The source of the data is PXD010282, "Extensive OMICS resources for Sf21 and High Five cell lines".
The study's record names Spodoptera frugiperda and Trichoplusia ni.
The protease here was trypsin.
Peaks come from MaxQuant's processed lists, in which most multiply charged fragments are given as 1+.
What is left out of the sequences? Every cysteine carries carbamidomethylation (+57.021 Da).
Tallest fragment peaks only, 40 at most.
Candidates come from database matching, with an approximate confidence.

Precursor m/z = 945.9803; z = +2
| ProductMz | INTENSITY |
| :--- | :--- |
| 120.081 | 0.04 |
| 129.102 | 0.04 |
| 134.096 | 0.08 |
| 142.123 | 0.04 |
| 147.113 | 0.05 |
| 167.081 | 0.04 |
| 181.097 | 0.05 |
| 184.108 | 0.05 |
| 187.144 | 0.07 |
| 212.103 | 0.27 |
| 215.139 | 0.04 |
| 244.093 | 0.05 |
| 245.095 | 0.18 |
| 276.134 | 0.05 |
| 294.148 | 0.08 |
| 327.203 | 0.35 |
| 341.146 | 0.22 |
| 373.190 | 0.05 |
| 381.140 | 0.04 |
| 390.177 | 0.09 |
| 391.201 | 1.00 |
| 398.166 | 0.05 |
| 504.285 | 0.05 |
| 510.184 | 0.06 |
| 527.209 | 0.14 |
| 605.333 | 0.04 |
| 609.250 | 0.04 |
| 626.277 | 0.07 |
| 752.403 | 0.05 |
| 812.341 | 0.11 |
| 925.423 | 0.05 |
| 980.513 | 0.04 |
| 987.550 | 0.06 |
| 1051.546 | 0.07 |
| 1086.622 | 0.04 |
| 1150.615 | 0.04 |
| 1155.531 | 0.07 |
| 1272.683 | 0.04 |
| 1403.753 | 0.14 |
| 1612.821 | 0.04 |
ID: LTPNEGEVADIFTIPM(ox)K - high
PTMs: oxidation on M16
Elemental formula: C84H135N19O28S
Calculated mass: 1889.9445 Da
Precursor error: +0.8 ppm
Explained intensity: 66%
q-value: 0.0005
Observed mass: 1889.946 Da
Residues whose order the peaks leave open: L1-T2, P3-E7, D10-I11
Fragment ions:
| m/z | ion |
|---|---|
| 120.081 | Imm-F |
| 129.102 | y1-H2O |
| 147.113 | y1 |
| 187.144 | a2 |
| 215.139 | b2 |
| 294.148 | y2 |
| 327.203 | y3-CH4SO |
| 341.146 | internal PNE |
| 373.190 | y3-H2O |
| 391.201 | y3 |
| 398.166 | internal PNEG |
| 504.285 | y4 |
| 527.209 | internal PNEGE |
| 605.333 | y5 |
| 626.277 | internal PNEGEV |
| 752.403 | y6 |
| 980.513 | y8 |
| 987.550 | y9-CH4SO |
| 1051.546 | y9 |
| 1086.622 | y10-CH4SO |
| 1150.615 | y10 |
| 1272.683 | y12-CH4SO |
| 1612.821 | y15-CH4SO |